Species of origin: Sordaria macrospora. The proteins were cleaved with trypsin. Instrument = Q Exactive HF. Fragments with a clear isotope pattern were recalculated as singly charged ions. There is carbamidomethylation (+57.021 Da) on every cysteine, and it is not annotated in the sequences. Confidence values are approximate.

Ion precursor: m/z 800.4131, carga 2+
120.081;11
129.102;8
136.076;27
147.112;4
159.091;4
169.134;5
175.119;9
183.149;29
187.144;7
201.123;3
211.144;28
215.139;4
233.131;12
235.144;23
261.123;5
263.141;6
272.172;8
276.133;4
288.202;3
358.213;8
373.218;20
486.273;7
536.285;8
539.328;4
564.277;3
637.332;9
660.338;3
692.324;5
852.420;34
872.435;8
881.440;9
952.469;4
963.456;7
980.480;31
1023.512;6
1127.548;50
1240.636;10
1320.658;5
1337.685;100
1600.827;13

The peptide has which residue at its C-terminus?
R = arginine.

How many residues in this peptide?
It contains 13 residues.

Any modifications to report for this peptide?
None.

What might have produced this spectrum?
#1 YVPLFQSQTYPTR	99%

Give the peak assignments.
Imm-F = 120.081; Imm-Y = 136.076; y1 = 175.119; int. PL-CO = 183.149; int. PL = 211.144; a2 = 235.144; int. YP = 261.123; b2 = 263.141; int. FQ = 276.133; int. PLF = 358.213; y3 = 373.218; int. PLFQ = 486.273; y4 = 536.285; y9²⁺ = 564.277; y5 = 637.332; y11-H2O²⁺ = 660.338; y7 = 852.420; y8-NH3 = 963.456; y8 = 980.480; y9 = 1127.548; y10 = 1240.636; y11-NH3 = 1320.658; y11 = 1337.685